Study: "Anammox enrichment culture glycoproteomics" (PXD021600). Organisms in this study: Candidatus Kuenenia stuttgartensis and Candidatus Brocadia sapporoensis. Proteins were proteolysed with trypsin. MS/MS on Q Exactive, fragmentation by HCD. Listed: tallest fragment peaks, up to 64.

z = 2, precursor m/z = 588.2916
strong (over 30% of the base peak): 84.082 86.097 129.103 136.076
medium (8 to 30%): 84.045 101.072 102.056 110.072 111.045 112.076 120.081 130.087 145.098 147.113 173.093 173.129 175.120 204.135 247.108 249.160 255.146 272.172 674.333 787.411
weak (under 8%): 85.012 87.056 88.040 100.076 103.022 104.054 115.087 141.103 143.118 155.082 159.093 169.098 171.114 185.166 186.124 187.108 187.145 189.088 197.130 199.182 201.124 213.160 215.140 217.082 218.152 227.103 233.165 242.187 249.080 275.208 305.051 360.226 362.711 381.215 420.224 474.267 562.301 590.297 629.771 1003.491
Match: ATSELSWEPR
Certainty: 99%
Competing matches: nothing close
PTMs: none | Formula: C51H78N14O18 | Calculated monoisotopic mass: 1174.5619 Da | Bond coverage: 5 of 9 | Protein: UDP-glucose 4-epimerase (galE, Q1PVW9) | Location: 282-291 | Protein's organism: Kuenenia stuttgartiensis | Neutral mass: 1174.569 Da | Residues whose order the peaks leave open: A1-T2, S3-E4, S6-E8
Fragment assignments:
175.120 → y1 +R
272.172 → y2 +P
674.333 → y5 +SWE
787.411 → y6 +L
1003.491 → y8 +SE
173.093 → b2 +AT
255.146 → y2-NH3
155.082 → b2-H2O
145.098 → a2
84.045 → Imm-E-H2O
86.097 → Imm-L/I
102.056 → Imm-E
159.093 → Imm-W